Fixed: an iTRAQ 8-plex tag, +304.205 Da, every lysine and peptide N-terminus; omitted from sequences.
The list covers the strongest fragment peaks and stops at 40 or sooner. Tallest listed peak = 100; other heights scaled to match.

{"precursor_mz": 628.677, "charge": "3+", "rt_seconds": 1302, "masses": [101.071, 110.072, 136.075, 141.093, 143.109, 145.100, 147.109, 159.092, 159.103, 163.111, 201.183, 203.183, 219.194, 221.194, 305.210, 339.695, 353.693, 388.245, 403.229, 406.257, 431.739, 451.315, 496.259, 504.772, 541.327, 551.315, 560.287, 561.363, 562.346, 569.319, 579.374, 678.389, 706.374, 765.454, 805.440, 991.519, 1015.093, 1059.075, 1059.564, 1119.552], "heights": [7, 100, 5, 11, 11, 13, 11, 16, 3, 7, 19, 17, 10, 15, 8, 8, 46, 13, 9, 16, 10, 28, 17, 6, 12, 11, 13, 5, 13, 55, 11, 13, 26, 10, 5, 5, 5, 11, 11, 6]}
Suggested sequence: TYHVGEQWQK, almost certain, 99%
Modifications: only the fixed ones
Theoretical neutral mass: 1883.0151 Da
Intensity explained: 72%
Measured neutral mass: 1883.009 Da
Residues the ladder does not order: none
Explained peaks:
101.071: Q immonium
110.072: H immonium
136.075: Y immonium
159.092: W immonium
305.210: tag ion
353.693: b3 2+
403.229: b4 2+
406.257: b1
431.739: b5 2+
451.315: y1
496.259: b6 2+
541.327: a2
551.315: b2-H2O
560.287: b7 2+
561.363: y2-H2O
562.346: y2-NH3
569.319: b2
579.374: y2
678.389: a3
706.374: b3
765.454: y3
805.440: b4
991.519: b6
1119.552: b7

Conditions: The study asks how obesity changes the protein cargo of circulating small extracellular vesicles (sEVs) and how this affects breast cancer. Plasma sEVs from C57BL/6 mice fed a high fat diet or a matched control diet (4 female and 4 male each) were profiled by iTRAQ 8-plex quantitative proteomics, with all groups pooled into one labelled mixture. Proteolytic enzyme: trypsin. MS used: Q Exactive.